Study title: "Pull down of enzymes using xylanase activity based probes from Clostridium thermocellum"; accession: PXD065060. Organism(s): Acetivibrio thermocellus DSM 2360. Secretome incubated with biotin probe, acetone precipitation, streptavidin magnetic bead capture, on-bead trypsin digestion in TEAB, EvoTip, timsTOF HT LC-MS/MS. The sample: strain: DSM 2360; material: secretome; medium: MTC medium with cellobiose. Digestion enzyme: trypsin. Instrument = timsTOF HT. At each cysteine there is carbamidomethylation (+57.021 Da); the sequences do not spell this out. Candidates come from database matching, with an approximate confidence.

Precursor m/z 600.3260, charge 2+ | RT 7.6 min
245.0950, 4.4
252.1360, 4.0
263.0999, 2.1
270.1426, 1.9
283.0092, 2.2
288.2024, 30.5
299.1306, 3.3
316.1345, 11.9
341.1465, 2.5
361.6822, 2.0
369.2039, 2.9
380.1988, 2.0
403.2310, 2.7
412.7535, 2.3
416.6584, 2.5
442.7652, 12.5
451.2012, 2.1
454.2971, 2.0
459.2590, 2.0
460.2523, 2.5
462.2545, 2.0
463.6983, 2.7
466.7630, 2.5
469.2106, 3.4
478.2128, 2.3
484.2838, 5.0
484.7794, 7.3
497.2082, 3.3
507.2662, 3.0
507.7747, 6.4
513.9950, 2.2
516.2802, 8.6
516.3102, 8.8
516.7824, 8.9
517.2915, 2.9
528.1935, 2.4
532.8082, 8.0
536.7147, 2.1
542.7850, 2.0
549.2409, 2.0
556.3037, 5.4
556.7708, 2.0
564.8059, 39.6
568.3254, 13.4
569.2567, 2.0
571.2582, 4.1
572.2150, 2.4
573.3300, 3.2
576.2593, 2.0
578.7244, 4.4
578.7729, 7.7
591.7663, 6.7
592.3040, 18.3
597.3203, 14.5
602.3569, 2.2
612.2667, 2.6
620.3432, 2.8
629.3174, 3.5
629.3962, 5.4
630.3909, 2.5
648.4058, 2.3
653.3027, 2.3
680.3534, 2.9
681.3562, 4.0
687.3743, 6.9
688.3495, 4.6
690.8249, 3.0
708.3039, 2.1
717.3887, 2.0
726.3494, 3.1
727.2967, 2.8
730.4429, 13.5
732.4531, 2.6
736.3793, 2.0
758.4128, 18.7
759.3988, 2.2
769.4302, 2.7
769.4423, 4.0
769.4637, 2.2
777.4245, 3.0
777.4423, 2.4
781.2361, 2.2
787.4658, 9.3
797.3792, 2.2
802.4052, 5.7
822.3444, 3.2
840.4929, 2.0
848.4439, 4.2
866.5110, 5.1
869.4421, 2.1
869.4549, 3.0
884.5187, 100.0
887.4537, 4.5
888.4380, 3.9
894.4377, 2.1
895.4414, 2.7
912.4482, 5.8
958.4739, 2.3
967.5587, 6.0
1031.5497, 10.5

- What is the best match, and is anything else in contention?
  * APM[Oxidation]PGTILDIR - 99%

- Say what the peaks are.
  288.2024 [y2], 403.2310 [y3], 516.3102 [y4], 629.3962 [y5], 730.4429 [y6], 787.4658 [y7], 884.5187 [y8], 442.7652 [y8^2+], 1031.5497 [y9], 516.2802 [y9^2+], 564.8059 [y10^2+], 316.1345 [b3], 571.2582 [b6], 912.4482 [b9], 866.5110 [y8-H2O], 967.5587 [y9-CH4SO], 484.2838 [y9-CH4SO^2+], 532.8082 [y10-CH4SO^2+], 252.1360 [b3-CH4SO], 620.3432 [b7-CH4SO], 848.4439 [b9-CH4SO], 894.4377 [b9-H2O], 568.3254 [precursor-CH4SO^2+], 245.0950 [int PM[Oxidation]], 597.3203 [int PGTILD], 516.7824 [y9^2+ iso1]

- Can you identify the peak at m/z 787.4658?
  m/z 787.4658, ion y7, the last 7 residues (GTILDIR), charge 1+.

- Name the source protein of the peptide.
  Biotin/lipoyl attachment domain-containing protein (Cthe_0700, A3DDA6), residues 68 to 78.